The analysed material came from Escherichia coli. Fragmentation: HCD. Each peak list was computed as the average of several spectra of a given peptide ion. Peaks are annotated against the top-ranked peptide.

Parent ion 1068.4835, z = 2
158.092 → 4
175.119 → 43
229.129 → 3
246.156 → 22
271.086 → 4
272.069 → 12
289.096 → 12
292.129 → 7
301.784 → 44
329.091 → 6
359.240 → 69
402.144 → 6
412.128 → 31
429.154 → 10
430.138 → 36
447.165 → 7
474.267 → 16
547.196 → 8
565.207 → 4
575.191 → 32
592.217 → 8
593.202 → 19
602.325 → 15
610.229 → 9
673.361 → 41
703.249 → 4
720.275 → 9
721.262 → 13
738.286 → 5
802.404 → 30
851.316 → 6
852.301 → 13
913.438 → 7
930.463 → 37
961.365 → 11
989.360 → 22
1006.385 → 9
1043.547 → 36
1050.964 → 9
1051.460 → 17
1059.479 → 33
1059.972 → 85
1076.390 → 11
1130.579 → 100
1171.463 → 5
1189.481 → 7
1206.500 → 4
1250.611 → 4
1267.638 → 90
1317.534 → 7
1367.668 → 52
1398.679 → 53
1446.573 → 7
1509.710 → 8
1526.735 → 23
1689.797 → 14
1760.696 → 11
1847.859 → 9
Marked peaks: {"y(10)": 1130.579, "y(11)": 1267.638, "p-NH3++": 1059.972, "y(3)": 359.240, "y(12)": 1398.679, "y(1)": 175.119, "y(6)": 673.361, "y(8)": 930.463, "y(9)": 1043.547, "b(4)-NH3": 430.138, "p-H2O++": 1059.479, "y(7)": 802.404, "y(13)": 1526.735, "y(2)": 246.156, "b(8)-NH3": 989.360, "b(5)-NH3": 593.202, "y(4)": 474.267, "y(5)": 602.325, "y(14)": 1689.797, "b(6)-NH3": 721.262, "b(7)-NH3": 852.301, "b(2)-NH3": 272.069, "b(2)": 289.096, "b(9)-NH3": 1076.390, "b(15)-NH3": 1760.696, "b(4)-H2O": 429.154, "b(6)-H2O": 720.275, "y(16)": 1847.859, "b(8)": 1006.385, "b(5)": 610.229, "b(5)-H2O": 592.217, "y(13)-NH3": 1509.710, "b(10)-NH3": 1189.481, "internal-YQ": 292.129, "b(11)-NH3": 1317.534, "b(4)": 447.165, "b(12)-NH3": 1446.573, "y(8)-NH3": 913.438, "b(7)-H2O": 851.316, "b(3)-NH3": 329.091, "b(6)": 738.286, "y(11)-NH3": 1250.611, "b(2)-H2O": 271.086, "b(10)": 1206.500, "y(1)-NH3": 158.092, "y(2)-NH3": 229.129}
Proposed sequence: QC(+57.02)GTYQMHSLQEAQDIAR
Chance of being right: 99%
Chemical formula: C87H138N28O31S2
Calculated monoisotopic mass: 2134.9524 Da